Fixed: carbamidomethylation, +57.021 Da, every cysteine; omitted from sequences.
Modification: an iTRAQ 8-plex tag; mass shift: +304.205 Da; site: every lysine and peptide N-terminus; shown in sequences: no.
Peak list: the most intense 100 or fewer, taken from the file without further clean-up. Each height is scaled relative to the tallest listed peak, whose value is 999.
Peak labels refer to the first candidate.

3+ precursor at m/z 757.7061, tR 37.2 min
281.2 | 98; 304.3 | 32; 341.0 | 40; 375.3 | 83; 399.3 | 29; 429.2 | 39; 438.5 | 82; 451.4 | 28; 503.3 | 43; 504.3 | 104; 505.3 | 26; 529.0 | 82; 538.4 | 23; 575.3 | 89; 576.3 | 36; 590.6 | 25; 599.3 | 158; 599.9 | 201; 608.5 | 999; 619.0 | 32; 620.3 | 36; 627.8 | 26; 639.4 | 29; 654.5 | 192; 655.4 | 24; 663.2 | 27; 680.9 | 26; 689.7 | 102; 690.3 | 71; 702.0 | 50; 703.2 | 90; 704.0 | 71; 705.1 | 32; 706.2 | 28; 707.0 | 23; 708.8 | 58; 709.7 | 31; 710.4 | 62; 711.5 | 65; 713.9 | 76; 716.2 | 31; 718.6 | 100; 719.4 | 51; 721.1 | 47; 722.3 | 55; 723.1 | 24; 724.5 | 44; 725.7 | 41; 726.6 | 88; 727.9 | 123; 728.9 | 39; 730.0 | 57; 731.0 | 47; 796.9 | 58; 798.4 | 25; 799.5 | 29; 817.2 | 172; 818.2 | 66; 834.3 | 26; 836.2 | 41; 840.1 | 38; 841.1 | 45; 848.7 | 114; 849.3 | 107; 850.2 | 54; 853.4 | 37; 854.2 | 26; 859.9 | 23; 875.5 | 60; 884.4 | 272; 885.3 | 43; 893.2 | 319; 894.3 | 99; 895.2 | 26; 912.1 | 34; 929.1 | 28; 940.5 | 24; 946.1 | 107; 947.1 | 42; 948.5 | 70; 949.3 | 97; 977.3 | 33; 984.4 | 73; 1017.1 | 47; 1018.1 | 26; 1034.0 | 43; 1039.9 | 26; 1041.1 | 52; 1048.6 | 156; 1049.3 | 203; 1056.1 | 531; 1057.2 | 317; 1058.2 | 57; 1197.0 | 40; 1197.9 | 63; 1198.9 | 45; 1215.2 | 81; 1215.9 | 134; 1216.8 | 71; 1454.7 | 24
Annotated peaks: 375.3 y3 or b4++, 504.3 y4, 505.3 y4 M+1, 575.3 y5, 576.3 y5 M+1, 599.3 y11-H2O++, 608.5 y11++, 620.3 b3, 654.5 b10-H2O++, 689.7 y12++, 703.2 y6, 718.6 y13++ or b11-H2O++, 727.9 b11++, 817.2 y7, 818.2 y7 M+1, 836.2 b5, 848.7 b13++, 884.4 b14++, 893.2 b6, 894.3 b6 M+1, 946.1 y8, 947.1 y8 M+1, 949.3 b15++, 1049.3 b17++, 1056.1 b7, 1057.2 b7 M+1, 1215.2 y11, 1454.7 b11
Interpretation: TTLESGYPTAENQAEAER 0.99
Elemental formula: C88[13C]7H151N26[15N]O37
Calculated mass: 2270.0969 Da
Backbone bonds with an ion: 11 of 17
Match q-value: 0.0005
Residues whose order the peaks leave open: T1-L3, E4-S5, P8-A10, A16-E17

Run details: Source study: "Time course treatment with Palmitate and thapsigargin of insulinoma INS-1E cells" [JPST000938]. Derived from Rattus rattus. Experimental condition: material: INS-1E insulinoma cells; strain: INS-1E. Cleaved with trypsin. The instrument was LTQ Orbitrap Velos, and the fragmentation method was CID. The fragment scans are low resolution (about ±0.5 m/z).